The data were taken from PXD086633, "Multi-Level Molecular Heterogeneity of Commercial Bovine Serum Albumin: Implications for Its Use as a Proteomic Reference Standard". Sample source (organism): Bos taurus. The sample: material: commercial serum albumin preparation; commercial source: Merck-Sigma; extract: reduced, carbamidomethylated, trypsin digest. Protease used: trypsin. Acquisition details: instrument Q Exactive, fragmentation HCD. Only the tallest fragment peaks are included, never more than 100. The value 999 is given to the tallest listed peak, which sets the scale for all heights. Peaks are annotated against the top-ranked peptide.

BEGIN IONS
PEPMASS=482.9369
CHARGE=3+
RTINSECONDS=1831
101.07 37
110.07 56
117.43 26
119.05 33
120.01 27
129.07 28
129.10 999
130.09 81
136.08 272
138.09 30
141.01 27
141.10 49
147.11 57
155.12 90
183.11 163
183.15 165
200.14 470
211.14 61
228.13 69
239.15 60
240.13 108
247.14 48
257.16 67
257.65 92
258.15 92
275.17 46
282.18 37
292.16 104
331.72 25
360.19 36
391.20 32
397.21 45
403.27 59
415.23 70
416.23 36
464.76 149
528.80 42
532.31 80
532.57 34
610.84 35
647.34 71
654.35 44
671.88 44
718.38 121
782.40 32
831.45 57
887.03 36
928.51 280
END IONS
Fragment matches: 101.07 = imm. Q, 129.10 = y1-H2O+, 130.09 = y1-NH3+, 136.08 = imm. Y, 138.09 = y2++, 147.11 = y1+, 183.15 = internal-PL-CO, 200.14 = a2+, 211.14 = internal-PL, 228.13 = b2+, 257.16 = y2-H2O+, 257.65 = y4-H2O++, 258.15 = y2-NH3+, 275.17 = y2+, 282.18 = internal-PLA, 292.16 = internal-YK, 391.20 = b3+, 397.21 = internal-PLAD, 403.27 = y3+, 416.23 = y7++, 464.76 = y8++, 528.80 = y9++, 532.31 = y4+, 647.34 = y5+, 654.35 = internal-PLADEK, 718.38 = y6+, 831.45 = y7+, 928.51 = y8+
Rank 1: NLYKPLADEKQK
How sure: 99%
Alternative assignments: none close
Modified residues: none
Precursor mass error: +0.7 ppm
Intensity explained: 78%
Neutral mass: 1445.789 Da
Order not fixed by the main ion series: N1-L2